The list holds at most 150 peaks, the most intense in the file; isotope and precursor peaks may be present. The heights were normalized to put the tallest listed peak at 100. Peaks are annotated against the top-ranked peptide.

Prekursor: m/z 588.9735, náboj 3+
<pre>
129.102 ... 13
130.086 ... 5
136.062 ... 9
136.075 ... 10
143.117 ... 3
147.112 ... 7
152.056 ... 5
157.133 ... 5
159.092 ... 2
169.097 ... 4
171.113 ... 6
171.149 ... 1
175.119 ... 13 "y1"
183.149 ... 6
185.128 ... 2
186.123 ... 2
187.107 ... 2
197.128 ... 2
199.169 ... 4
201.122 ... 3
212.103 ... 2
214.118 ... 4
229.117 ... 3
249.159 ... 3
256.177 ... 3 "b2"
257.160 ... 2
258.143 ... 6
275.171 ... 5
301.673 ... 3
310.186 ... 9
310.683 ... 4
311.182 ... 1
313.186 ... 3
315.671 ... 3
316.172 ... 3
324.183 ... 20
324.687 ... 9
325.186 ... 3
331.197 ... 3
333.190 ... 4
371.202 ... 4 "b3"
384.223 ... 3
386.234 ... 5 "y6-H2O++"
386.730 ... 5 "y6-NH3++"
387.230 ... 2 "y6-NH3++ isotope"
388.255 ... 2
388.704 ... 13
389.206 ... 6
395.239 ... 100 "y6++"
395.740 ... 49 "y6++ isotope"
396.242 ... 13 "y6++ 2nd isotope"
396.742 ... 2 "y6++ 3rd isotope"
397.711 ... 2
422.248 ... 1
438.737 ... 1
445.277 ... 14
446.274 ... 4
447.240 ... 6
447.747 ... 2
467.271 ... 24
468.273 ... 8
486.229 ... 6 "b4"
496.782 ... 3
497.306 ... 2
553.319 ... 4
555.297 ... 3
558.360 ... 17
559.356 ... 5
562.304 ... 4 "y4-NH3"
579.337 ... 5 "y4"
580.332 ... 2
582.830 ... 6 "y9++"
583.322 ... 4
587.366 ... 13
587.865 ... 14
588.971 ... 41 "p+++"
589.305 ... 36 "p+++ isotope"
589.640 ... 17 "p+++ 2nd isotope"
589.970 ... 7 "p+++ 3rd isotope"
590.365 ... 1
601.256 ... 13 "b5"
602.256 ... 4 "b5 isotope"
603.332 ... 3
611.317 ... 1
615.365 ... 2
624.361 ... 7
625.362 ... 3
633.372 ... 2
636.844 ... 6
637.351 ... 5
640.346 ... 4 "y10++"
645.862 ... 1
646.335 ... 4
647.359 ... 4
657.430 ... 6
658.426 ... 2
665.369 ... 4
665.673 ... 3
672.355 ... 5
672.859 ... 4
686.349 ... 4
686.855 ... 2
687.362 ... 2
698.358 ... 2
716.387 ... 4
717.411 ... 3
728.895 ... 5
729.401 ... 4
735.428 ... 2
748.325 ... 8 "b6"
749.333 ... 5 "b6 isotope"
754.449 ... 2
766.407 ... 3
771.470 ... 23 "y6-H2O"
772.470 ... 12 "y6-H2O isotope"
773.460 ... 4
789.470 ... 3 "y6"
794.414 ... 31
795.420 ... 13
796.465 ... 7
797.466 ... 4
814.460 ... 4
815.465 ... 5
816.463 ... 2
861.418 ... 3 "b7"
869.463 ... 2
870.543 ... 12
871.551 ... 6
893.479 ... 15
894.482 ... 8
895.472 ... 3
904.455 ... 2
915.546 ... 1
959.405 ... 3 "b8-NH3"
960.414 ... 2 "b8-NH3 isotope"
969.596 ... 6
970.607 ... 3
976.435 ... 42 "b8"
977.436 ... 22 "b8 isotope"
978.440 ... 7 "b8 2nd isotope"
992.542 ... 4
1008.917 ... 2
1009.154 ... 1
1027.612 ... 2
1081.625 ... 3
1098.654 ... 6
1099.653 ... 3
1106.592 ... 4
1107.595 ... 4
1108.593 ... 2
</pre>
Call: RVDDDFIDPLTFRR, confident, 99%
Modifications: none | Monoisotopic mass: 1763.8955 Da | Precursor mass error: +1.8 ppm | Matched intensity: 44% | Bonds covered: 9 of 13 | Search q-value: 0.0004 | Precursor neutral mass: 1763.899 Da
Likely co-fragmented peptide: RVPNPTEVVNVLGIQK (3+, m/z 588.34): 147.112 y1, 275.171 y2, 388.255 y3, 445.277 y4, 467.271 b4, 558.360 y5, 657.430 y6, 665.369 b6, 794.414 b7, 870.543 y8, 893.479 b8, 1098.654 y10, 1106.592 b10

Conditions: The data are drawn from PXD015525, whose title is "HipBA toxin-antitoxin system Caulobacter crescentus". The sample was prepared from Caulobacter vibrioides NA1000. The sample: strain: NA1000; material: cells; genotype: wild type; time: exponential phase; medium: PYE; extract: SCX fraction, IMAC phosphopeptide enrichment. Protease for the digest: trypsin. For these measurements the instrument was Q Exactive and fragmentation was done by HCD.